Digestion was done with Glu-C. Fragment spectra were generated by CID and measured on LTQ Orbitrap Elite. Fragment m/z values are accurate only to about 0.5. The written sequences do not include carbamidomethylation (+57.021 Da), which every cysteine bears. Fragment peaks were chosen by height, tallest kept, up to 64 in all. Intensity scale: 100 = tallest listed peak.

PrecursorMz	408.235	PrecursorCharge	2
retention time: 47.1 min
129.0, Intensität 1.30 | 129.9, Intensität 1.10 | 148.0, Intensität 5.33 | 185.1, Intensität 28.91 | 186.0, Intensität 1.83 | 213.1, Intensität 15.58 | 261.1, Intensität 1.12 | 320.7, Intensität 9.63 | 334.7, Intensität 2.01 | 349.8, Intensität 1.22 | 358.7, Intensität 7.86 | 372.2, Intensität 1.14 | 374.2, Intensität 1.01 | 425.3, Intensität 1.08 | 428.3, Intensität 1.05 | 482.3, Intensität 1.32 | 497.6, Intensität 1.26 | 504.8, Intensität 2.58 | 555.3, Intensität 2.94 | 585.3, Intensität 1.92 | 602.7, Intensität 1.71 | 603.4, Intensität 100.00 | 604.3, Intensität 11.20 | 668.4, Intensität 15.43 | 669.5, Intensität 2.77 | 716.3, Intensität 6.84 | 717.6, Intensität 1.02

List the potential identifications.
VIGREIE
ID confidence: 0.98

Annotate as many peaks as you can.
603.4 -> y5; 185.1 -> a2; 213.1 -> b2; 668.4 -> b6; 604.3 -> y5 isotope; 358.7 -> y6++; 716.3 -> y6; 148.0 -> y1; 555.3 -> b5; 669.5 -> b6 isotope; 334.7 -> b6++

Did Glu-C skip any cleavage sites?
1, C-terminal to E5.

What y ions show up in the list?
y1, y5 and y6.

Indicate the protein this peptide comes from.
Small ribosomal subunit protein eS1B (rps102, O94438), residues 192 to 198.

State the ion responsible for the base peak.
That peak, m/z 603.4, is y5: the last 5 residues (GREIE), charge 1+.